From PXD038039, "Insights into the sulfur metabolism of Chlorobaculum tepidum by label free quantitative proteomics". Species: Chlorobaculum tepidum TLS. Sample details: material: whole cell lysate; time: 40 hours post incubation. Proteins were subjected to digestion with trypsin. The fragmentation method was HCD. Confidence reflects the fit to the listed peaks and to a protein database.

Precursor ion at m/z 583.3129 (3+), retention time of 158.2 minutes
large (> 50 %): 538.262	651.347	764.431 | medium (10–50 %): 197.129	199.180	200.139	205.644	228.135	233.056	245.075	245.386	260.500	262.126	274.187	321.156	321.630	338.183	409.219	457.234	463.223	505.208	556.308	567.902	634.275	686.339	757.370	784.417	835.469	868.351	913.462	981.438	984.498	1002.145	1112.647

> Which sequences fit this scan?
NLKAEIDEALIEAYR (prob. 0.99)

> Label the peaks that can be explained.
200.139 is a2, 228.135 is b2, 245.075 is internal DE, 321.156 is y2-NH3, 338.183 is y2, 409.219 is y3, 457.234 is b8(2+), 538.262 is y4, 556.308 is b5, 651.347 is y5, 764.431 is y6, 784.417 is b7, 835.469 is y7, 913.462 is b8, 984.498 is b9

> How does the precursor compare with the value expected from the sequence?
The deviation from the calculated m/z of 583.3123 is +0.9 ppm.